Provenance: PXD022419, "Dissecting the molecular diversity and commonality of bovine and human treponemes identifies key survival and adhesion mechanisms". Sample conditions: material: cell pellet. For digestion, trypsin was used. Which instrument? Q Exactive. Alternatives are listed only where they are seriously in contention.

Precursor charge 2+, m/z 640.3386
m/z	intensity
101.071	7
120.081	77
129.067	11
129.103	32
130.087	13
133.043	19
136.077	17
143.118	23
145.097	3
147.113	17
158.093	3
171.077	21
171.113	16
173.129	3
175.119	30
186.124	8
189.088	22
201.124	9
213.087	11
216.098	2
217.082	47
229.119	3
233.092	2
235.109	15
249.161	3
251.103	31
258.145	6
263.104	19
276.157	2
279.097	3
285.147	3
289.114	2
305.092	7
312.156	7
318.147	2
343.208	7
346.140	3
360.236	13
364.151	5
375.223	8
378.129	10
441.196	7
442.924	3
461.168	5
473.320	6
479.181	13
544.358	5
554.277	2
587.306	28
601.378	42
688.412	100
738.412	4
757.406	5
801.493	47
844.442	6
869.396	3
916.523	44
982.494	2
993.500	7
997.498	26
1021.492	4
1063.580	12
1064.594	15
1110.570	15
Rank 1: TDFDLSGAIGKR (prob. 99%)
Elemental formula: C55H90N16O19 | Error: +4.6 ppm | Bond coverage: 9 of 11 | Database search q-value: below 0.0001 | Observed mass: 1278.663 Da | Residues the ladder does not order: T1-D2, G10-K11
Assigned peaks: {"101.071": "int. GA-CO", "120.081": "F immonium", "129.067": "int. GA", "143.118": "int. IG-CO", "158.093": "y1-NH3", "171.113": "int. IG", "173.129": "int. LS-CO", "175.119": "y1", "186.124": "int. GK", "189.088": "a2", "201.124": "int. LS", "216.098": "int. SGA", "217.082": "b2", "229.119": "int. DL", "235.109": "int. DF-CO", "258.145": "int. LSG", "263.104": "int. DF", "343.208": "y3-NH3", "346.140": "b3-H2O", "360.236": "y3", "364.151": "b3", "378.129": "int. DFD", "461.168": "b4-H2O", "473.320": "y4", "479.181": "b4", "544.358": "y5", "601.378": "y6", "688.412": "y7", "801.493": "y8", "916.523": "y9"}